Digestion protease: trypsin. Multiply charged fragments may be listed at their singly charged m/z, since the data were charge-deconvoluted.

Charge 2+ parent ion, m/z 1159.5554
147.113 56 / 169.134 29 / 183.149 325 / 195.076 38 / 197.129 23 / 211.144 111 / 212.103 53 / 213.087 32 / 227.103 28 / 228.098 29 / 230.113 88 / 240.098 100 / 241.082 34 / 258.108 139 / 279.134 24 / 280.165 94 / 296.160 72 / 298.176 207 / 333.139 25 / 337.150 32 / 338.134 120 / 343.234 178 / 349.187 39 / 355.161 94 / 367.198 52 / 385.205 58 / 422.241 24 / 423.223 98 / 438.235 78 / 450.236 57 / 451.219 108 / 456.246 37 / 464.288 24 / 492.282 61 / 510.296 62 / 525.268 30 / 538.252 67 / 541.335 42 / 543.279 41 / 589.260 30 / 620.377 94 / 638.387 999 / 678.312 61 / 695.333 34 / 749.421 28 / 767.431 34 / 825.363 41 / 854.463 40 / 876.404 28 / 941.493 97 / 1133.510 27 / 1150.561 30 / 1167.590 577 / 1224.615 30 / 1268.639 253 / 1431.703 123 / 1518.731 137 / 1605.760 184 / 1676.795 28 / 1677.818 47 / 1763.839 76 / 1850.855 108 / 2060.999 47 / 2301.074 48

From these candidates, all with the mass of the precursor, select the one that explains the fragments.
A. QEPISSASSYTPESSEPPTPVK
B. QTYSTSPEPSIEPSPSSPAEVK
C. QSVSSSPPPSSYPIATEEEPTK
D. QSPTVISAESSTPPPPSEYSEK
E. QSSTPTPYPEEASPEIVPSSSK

It is A, QEPISSASSYTPESSEPPTPVK. Count of matched b and y ions: 18 for A, 2 for B, 1 for C, 1 for D and 1 for E.

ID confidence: 0.99
Fragment matches: 147.113 y1; 343.234 y3; 541.335 y5; 638.387 y6; 767.431 y7; 854.463 y8; 941.493 y9; 1167.590 y11; 1268.639 y12; 1431.703 y13; 1518.731 y14; 1605.760 y15; 1676.795 y16; 1763.839 y17; 1850.855 y18; 2060.999 y20; 258.108 b2; 355.161 b3; 620.377 y6-18; 749.421 y7-18; 240.098 b2-18; 241.082 b2-17; 337.150 b3-18; 338.134 b3-17; 450.236 b4-18; 451.219 b4-17; 538.252 b5-17; 695.333 b7-18; 1133.510 b11-18; 230.113 a2; 169.134 PV-28 internal; 183.149 PI-28 internal; 197.129 PV internal; 211.144 PI internal; 227.103 EP internal; 280.165 PIS-18 internal; 296.160 PPT internal; 298.176 PIS internal; 333.139 SSAS internal; 456.246 PISSA internal; 492.282 PPTPV internal; 543.279 PISSAS internal